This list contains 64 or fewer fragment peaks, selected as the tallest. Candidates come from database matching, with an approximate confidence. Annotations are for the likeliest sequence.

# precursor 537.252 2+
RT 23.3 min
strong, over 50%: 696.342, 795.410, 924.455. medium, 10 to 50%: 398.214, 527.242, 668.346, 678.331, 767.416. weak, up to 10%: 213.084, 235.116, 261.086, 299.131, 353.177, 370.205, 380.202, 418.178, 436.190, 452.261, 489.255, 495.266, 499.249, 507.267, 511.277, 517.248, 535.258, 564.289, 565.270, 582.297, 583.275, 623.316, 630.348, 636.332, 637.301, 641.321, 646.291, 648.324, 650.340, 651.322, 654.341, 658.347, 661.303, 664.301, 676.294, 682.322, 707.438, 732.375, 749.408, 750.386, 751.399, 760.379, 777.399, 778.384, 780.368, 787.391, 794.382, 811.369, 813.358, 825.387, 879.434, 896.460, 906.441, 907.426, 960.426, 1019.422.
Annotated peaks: 676.294 = y6; 813.358 = y7 +H; 960.426 = y8 +F; 398.214 = b3 +LFH; 495.266 = b4 +P; 582.297 = b5 +S; 696.342 = b6 +N; 795.410 = b7 +V; 924.455 = b8 +E; 261.086 = y2-H2O; 380.202 = b3-H2O; 564.289 = b5-H2O; 678.331 = b6-H2O; 777.399 = b7-H2O; 778.384 = b7-NH3; 906.441 = b8-H2O; 907.426 = b8-NH3; 668.346 = a6; 767.416 = a7; 896.460 = a8; 235.116 = internal HP; 299.131 = internal PSN; 436.190 = internal HPSN; 527.242 = internal PSNVE
Best match: LFHPSNVEM, probability 99%
Mods: none; Elemental formula: C48H72N12O14S; Theoretical neutral mass: 1072.5012 Da; Explained intensity: 78%; Protein: Disintegrin and metalloproteinase domain-containing protein 17 (ADAM17, P78536); Protein's organism: Homo sapiens; Neutral mass: 1072.489 Da; Stretches of unproven order: none

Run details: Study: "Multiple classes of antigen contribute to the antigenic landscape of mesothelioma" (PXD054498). Source species: Homo sapiens. Experimental condition: material: pleural effusion cells; clinical group: epithelioid malignant pleural mesothelioma; extract: HLA class I peptides (W6/32 immunoprecipitation). Protease treatment was omitted before the peptides were measured. Recorded on Bruker Daltonics timsTOF series.